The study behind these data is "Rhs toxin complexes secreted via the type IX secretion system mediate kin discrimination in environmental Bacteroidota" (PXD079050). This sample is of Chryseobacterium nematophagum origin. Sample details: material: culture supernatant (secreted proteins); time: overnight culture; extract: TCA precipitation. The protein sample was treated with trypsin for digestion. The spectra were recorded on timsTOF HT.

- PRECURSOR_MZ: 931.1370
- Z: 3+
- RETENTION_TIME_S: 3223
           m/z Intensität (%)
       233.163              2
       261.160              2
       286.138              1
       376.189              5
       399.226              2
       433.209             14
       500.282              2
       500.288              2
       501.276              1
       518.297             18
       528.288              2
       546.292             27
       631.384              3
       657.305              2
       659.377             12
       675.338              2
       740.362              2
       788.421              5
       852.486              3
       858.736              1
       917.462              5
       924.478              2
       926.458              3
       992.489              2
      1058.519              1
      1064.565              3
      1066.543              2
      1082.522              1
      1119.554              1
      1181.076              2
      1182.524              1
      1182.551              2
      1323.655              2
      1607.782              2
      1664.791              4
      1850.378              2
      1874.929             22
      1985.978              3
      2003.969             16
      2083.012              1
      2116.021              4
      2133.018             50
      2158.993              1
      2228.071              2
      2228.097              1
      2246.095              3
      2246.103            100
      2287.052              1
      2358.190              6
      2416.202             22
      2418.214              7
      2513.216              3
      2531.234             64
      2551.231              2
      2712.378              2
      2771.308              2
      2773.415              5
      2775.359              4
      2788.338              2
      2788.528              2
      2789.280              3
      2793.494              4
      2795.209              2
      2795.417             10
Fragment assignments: a2 = 233.163; b2 = 261.160; int IDG = 286.138; b3 = 376.189; int IDGI = 399.226; b4 = 433.209; a5 = 518.297; b5-H2O = 528.288; b5 = 546.292; a6 = 631.384; b6 = 659.377; y12++ = 740.362; b7 = 788.421; y7 = 852.486; b8 = 917.462; y9 = 1064.565; y14 = 1607.782; y15 = 1664.791; y17 = 1874.929; y18-H2O = 1985.978; y18 = 2003.969; y19 = 2133.018; y20-H2O = 2228.097; y20 = 2246.095; b21-H2O = 2287.052; y22 = 2416.202; y23-H2O = 2513.216; y23 = 2531.234
Candidate peptides:
1. FIDGIIEEPLGGAHYDPDTTYLNLK [secure]
Formula: C128H191N29O41
Calculated mass: 2790.3752 Da
Precursor error: +5.0 ppm
Backbone bonds with an ion: 12 of 24
From protein: Acetyl-coenzyme A carboxylase carboxyl transferase subunit alpha (accA, A0A3M7L618)
Taxon: Chryseobacterium nematophagum
Neutral mass: 2790.389 Da
Order not fixed by the main ion series: F1-I2, P9-L10, G12-A13, H14-D16, P17-D18, T19-K25